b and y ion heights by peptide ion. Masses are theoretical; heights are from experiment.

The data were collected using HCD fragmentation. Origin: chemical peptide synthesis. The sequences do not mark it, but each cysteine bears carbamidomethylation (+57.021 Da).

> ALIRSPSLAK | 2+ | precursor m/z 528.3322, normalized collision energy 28
BEGIN PEAKS
147.113 81 [y1]
185.128 13 [b2]
218.150 62 [y2]
298.213 1 [b3]
331.234 9 [y3]
363.219 7 [b7 2+]
379.730 2 [y7 2+]
418.266 2 [y4]
419.761 9 [b8 2+]
436.272 8 [y8 2+]
454.314 9 [b4]
455.279 6 [b9 2+]
492.814 9 [y9 2+]
515.319 6 [y5]
541.346 6 [b5]
602.351 8 [y6]
725.430 48 [b7]
758.452 7 [y7]
838.515 87 [b8]
871.536 12 [y8]
909.552 100 [b9]
END PEAKS

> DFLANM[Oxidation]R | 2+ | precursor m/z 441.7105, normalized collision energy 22
BEGIN PEAKS
175.119 2 [y1]
263.103 77 [b2]
310.663 33 [y5 2+]
322.154 3 [y2]
376.187 19 [b3]
384.197 5 [y6 2+]
436.197 28 [y3]
447.224 3 [b4]
507.234 100 [y4]
620.318 100 [y5]
END PEAKS

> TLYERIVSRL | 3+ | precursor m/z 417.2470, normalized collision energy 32
BEGIN PEAKS
132.102 2 [y1]
215.139 4 [b2]
372.248 6 [y6 2+]
375.235 2 [y3]
436.769 7 [y7 2+]
474.303 6 [y4]
518.301 100 [y8 2+]
574.843 20 [y9 2+]
587.388 5 [y5]
END PEAKS

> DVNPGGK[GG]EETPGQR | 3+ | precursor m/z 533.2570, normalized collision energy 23
BEGIN PEAKS
215.103 22 [b2]
229.130 11 [y4 2+]
279.653 2 [y5 2+]
329.146 15 [b3]
360.199 2 [y3]
456.215 3 [b8 2+]
457.252 30 [y4]
520.736 1 [b9 2+]
558.299 7 [y5]
571.260 3 [b10 2+]
586.786 8 [y10 2+]
635.313 100 [y11 2+]
687.342 4 [y6]
692.334 62 [y12 2+]
712.326 2 [b13 2+]
816.385 2 [y7]
1040.464 1 [b9]
1141.512 2 [b10]
END PEAKS

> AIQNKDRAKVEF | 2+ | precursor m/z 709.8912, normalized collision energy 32
BEGIN PEAKS
166.086 11 [y1]
185.128 21 [b2]
313.187 17 [b3]
394.197 5 [y3]
427.230 6 [b4]
513.296 59 [b9 2+]
555.325 6 [b5]
562.830 70 [b10 2+]
617.831 38 [y10 2+]
627.352 100 [b11 2+]
670.352 9 [b6]
674.373 11 [y11 2+]
749.430 17 [y6]
826.453 6 [b7]
864.457 27 [y7]
897.490 6 [b8]
992.552 15 [y8]
1025.585 26 [b9]
1106.595 35 [y9]
1124.653 14 [b10]
1234.654 18 [y10]
END PEAKS

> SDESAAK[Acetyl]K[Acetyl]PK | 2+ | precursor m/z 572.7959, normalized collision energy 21
BEGIN PEAKS
147.113 2 [y1]
203.066 42 [b2]
244.166 38 [y2]
328.211 2 [y5 2+]
332.109 44 [b3]
363.729 3 [y6 2+]
407.245 5 [y7 2+]
414.271 48 [y3]
419.141 22 [b4]
471.766 34 [y8 2+]
490.178 20 [b5]
529.280 6 [y9 2+]
561.215 17 [b6]
584.377 59 [y4]
655.414 100 [y5]
726.451 59 [y6]
731.321 14 [b7]
813.483 70 [y7]
901.426 16 [b8]
942.525 16 [y8]
998.479 1 [b9]
END PEAKS

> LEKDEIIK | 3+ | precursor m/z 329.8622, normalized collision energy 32
BEGIN PEAKS
147.113 100 [y1]
243.134 24 [b2]
260.197 55 [y2]
371.229 5 [b3]
373.226 5 [y6 2+]
373.281 9 [y3]
486.256 16 [b4]
502.324 13 [y4]
615.298 9 [b5]
617.350 44 [y5]
745.445 6 [y6]
END PEAKS

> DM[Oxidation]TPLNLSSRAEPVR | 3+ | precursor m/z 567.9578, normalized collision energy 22
BEGIN PEAKS
263.070 30 [b2]
364.117 21 [b3]
371.240 1 [y3]
451.246 3 [y8 2+]
507.788 2 [y9 2+]
564.810 5 [y10 2+]
621.352 3 [y11 2+]
669.878 100 [y12 2+]
720.402 55 [y13 2+]
END PEAKS

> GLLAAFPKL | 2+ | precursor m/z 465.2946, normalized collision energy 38
BEGIN PEAKS
171.113 24 [b2]
260.197 27 [y2]
284.197 12 [b3]
355.234 2 [b4]
357.250 100 [y3]
504.318 15 [y4]
575.355 9 [y5]
646.392 18 [y6]
759.476 5 [y7]
END PEAKS

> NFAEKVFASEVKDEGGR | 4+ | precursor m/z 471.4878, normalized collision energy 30
BEGIN PEAKS
175.119 5 [y1]
289.162 11 [y3]
295.650 4 [b5 2+]
297.151 3 [y8 3+]
345.184 3 [b6 2+]
380.701 27 [y7 2+]
398.863 2 [y11 3+]
418.204 21 [y4]
418.719 1 [b7 2+]
445.222 8 [y8 2+]
454.237 3 [b8 2+]
488.738 100 [y9 2+]
524.257 100 [y10 2+]
533.231 46 [y5]
541.278 4 [y15 3+]
590.293 16 [b5]
597.791 76 [y11 2+]
647.325 17 [y12 2+]
661.326 45 [y6]
689.362 18 [b6]
711.373 2 [y13 2+]
760.395 23 [y7]
836.430 3 [b7]
889.437 5 [y8]
976.469 10 [y9]
1047.506 3 [y10]
END PEAKS

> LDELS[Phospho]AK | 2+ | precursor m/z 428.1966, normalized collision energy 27
BEGIN PEAKS
147.113 16 [y1]
218.150 19 [y2]
229.118 85 [b2]
358.161 8 [b3]
385.148 12 [y3]
498.232 15 [y4]
627.275 27 [y5]
742.302 100 [y6]
END PEAKS

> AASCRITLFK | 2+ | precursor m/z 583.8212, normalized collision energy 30
BEGIN PEAKS
143.081 17 [b2]
147.113 72 [y1]
294.181 60 [y2]
380.692 10 [b7 2+]
407.265 11 [y3]
437.234 9 [b8 2+]
508.313 8 [y4]
512.784 25 [y8 2+]
546.245 9 [b5]
548.303 23 [y9 2+]
621.397 2 [y5]
659.329 10 [b6]
760.377 30 [b7]
777.498 2 [y6]
873.461 100 [b8]
937.529 8 [y7]
1020.530 80 [b9]
1024.561 24 [y8]
END PEAKS